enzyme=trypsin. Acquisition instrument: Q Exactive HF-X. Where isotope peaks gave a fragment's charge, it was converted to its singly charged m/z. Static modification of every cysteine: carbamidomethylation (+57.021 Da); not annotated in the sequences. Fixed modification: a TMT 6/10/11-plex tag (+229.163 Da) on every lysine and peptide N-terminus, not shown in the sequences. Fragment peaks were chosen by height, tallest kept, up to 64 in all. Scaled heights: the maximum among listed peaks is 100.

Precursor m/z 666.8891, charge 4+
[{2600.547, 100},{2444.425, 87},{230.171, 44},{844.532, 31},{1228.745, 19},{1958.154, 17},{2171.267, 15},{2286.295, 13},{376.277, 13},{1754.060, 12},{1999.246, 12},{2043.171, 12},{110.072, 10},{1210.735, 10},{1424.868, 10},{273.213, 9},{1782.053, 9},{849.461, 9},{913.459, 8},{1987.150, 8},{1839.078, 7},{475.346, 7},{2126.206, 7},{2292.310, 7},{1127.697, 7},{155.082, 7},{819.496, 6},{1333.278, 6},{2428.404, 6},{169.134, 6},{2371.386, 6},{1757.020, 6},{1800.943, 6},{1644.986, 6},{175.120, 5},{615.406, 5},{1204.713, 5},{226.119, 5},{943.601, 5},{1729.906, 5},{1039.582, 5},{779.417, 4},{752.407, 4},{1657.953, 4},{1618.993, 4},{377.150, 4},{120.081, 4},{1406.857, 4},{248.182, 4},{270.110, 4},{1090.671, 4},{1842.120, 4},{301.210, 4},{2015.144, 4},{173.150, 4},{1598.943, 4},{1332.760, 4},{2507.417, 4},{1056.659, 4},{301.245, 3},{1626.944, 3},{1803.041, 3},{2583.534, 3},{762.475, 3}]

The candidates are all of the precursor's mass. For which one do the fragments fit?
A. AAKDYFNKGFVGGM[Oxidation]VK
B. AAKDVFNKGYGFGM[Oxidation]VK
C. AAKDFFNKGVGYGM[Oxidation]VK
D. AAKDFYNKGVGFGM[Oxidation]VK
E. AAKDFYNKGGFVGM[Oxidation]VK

Answer: B, AAKDVFNKGYGFGM[Oxidation]VK. Matching the b and y ions to the spectrum gives 7 for A, 11 for B, 5 for C, 8 for D and 6 for E.

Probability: 99%
Annotated peaks:
376.277 y1
475.346 y2
301.210 b1
844.532 b4
943.601 b5
1090.671 b6
1204.713 b7
1618.993 b9
1782.053 b10
1839.078 b11
2043.171 b13
615.406 y4-CH4SO
762.475 y5-CH4SO
819.496 y6-CH4SO
1039.582 y8-CH4SO
1657.953 y11-CH4SO
1757.020 y12-CH4SO
2126.206 b14-CH4SO
273.213 a1
1754.060 a10
120.081 imm(F)
230.171 intact tag